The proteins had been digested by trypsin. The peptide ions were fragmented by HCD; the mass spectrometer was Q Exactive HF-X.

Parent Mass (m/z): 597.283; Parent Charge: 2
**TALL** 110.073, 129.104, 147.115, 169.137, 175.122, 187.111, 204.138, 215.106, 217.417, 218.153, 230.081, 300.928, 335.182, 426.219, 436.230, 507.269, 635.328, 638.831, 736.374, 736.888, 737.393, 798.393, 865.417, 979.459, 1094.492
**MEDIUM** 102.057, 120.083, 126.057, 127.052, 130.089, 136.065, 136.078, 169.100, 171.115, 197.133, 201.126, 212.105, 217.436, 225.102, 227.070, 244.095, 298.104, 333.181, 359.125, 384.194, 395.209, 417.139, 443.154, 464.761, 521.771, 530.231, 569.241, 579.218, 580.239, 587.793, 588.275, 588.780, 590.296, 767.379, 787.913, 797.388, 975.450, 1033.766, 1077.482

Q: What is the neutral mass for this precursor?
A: 1192.551 Da, found by subtracting 1.00728 from the m/z and multiplying the difference by 2.

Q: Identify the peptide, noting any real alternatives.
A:
1. VDNETQATMGK, probability 99%

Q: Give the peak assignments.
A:
  147.12 y1
  204.14 y2
  335.18 y3
  436.23 y4
  507.27 y5
  635.33 y6
  736.37 y7
  865.42 y8
  979.46 y9
  1094.49 y10
  215.11 b2
  129.10 y1-H2O
  130.09 y1-NH3
  1077.48 y10-NH3
  187.11 a2
  588.28 precursor-H2O++
  588.78 precursor-NH3++
  359.13 internal DNE
  102.06 immonium E